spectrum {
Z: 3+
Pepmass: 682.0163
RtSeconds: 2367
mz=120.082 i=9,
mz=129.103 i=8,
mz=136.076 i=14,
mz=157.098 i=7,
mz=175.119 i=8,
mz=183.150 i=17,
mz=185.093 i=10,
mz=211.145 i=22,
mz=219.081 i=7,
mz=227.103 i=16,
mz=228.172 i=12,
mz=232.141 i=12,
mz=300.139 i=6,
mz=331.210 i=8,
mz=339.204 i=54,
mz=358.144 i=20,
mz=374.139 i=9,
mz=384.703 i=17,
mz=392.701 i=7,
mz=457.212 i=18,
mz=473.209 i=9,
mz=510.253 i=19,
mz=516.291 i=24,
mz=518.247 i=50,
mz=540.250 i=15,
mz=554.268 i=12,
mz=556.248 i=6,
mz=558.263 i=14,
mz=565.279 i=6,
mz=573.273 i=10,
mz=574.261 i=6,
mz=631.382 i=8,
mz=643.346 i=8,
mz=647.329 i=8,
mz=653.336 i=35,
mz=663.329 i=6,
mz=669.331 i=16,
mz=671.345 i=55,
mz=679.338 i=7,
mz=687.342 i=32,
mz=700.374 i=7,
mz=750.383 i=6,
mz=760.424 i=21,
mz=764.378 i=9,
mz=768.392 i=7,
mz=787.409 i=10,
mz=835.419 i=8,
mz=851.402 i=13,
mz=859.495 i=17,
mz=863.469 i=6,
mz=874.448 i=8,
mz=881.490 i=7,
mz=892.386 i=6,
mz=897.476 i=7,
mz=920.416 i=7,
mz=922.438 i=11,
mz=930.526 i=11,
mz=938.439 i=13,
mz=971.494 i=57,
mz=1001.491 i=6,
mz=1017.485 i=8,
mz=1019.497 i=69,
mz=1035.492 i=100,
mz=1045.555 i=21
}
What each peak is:
y1 +R: 175.12
y2 +G: 232.14
y3 +V: 331.21
y5 +GQ: 516.29
y6 +M[Oxidation]: 663.33
y7 +T: 764.38
y8 +S: 851.40
y9 +S: 938.44
y10 +P: 1035.49
y10++: 518.25
y13++ +PLQ: 687.34
b2 +PE: 227.10
b3 +M: 358.14
b4 +V: 457.21
b5 +T: 558.26
b6 +L: 671.35
b7 +P: 768.39
b8 +L: 881.49
y7-CH4SO: 700.37
y8-CH4SO: 787.41
y10-CH4SO: 971.49
y10-H2O: 1017.49
y11-H2O++: 573.27
b5-H2O: 540.25
b6-H2O: 653.34
b7-H2O: 750.38
b8-H2O: 863.47
a6: 643.35
int VG-CO: 129.10
int VG: 157.10
int LP-CO: 183.15
int PS: 185.09
int LP: 211.15
int PLQ: 339.20
Interpretation: PEMVTLPLQPSSTM[Oxidation]GQVGR
Probability: 99%
Also possible: none
Molecular formula: C86H146N24O29S2 | Theoretical neutral mass: 2043.0129 Da | Mass error: +6.9 ppm | Share of listed intensity explained: 65% | Protein: Bcl-2 homologous antagonist/killer (BAK1, Q16611)

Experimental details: This sample is of Homo sapiens origin. Ions fragmented via HCD.